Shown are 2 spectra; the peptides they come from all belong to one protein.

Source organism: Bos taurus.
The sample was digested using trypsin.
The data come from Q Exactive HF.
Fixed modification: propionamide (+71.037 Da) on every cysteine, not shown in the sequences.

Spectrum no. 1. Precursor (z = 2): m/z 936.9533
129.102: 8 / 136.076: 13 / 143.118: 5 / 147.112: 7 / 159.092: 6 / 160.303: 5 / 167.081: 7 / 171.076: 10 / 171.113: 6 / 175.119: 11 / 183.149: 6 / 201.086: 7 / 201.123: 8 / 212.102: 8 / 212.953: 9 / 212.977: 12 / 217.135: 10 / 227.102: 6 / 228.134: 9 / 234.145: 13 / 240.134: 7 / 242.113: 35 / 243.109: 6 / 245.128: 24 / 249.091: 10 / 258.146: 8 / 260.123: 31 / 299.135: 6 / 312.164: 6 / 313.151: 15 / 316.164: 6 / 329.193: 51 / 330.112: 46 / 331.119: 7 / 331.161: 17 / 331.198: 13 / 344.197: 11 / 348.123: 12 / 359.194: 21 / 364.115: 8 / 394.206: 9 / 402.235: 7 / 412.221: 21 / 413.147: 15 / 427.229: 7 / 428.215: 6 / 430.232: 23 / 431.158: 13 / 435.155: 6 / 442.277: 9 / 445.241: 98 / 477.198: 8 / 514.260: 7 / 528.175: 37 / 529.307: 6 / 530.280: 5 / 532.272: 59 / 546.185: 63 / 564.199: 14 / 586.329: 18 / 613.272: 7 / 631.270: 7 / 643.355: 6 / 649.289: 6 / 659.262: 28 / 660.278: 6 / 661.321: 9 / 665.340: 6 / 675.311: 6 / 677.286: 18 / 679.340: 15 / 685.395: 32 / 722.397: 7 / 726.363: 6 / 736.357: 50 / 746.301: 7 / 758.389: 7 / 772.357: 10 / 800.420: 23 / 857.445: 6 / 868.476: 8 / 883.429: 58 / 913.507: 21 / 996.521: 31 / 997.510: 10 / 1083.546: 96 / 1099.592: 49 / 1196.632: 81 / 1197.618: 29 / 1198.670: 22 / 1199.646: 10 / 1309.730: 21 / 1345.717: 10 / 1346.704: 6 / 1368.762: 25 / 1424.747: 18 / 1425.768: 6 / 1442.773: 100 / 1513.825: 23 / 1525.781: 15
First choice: EAM(ox)TDIISLFGFSPNSK (confident)
Fragment annotation: y1 (147.112), y2 (234.145), y4 (445.241), y5 (532.272), y6 (679.340), y7 (736.357), y8 (883.429), y9 (996.521), y10 (1083.546), y11 (1196.632), y12 (1309.730), y13 (1424.747), y14 (1525.781), b2 (201.086), b3 (348.123), b5 (564.199), b6 (677.286), y1-18 (129.102), y3-17 (331.161), y4-18 (427.229), y4-17 (428.215), y5-18 (514.260), y6-18 (661.321), b3-18 (330.112), b4-18 (431.158), b5-18 (546.185), b6-18 (659.262), b7-64 (726.363), b7-18 (772.357), a6 (649.289), int. IS (201.123), int. PN (212.102), int. M(ox)T (249.091), int. SPN (299.135), int. M(ox)TD (364.115), int. AM(ox)TD (435.155), int. M(ox)TDI (477.198)

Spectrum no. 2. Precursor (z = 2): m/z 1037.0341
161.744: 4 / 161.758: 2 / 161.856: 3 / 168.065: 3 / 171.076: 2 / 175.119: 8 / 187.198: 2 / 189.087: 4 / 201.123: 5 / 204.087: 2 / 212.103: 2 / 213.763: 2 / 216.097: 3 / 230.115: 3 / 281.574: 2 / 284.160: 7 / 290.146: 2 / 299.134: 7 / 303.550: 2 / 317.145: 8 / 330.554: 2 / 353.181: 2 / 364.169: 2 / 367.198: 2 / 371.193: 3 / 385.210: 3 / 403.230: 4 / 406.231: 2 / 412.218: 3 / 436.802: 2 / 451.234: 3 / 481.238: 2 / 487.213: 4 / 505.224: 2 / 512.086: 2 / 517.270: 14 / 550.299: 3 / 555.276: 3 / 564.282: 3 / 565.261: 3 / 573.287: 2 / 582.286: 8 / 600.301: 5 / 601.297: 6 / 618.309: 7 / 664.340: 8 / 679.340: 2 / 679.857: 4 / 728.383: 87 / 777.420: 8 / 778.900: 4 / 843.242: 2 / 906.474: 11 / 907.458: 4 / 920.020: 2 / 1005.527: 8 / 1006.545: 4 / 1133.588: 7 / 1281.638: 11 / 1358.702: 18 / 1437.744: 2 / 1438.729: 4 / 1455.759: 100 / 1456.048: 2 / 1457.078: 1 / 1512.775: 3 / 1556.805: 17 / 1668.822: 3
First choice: LSTSQTPPQQVELFNLDR (confident)
Fragment annotation: y1 (175.119), y2 (290.146), y3 (403.230), y5 (664.340), y6 (777.420), y7 (906.474), y8 (1005.527), y9 (1133.588), y11 (1358.702), y11(2+) (679.857), y12 (1455.759), y12(2+) (728.383), y13(2+) (778.900), b2 (201.123), b6 (618.309), b14 (1556.805), y12-18 (1437.744), y12-17 (1438.729), b3-18 (284.160), b4-18 (371.193), b6-18 (600.301), int. ST-18 (171.076), int. ST (189.087), int. QT-18 (212.103), int. SQ (216.097), int. QT (230.115), int. TSQ-18 (299.134), int. TSQ (317.145), int. PPQQV (550.299), int. PQQVE (582.286), int. PPQQVE (679.340)

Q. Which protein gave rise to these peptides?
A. Carnitine O-palmitoyltransferase 1, muscle isoform (CPT1A, A0A3Q1M507).

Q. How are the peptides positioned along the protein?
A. LSTSQTPPQQVELFNLDR (684-701), EAMTDIISLFGFSPNSK (756-772).

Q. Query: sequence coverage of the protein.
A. The covered part amounts to 35 of 773 residues (5%).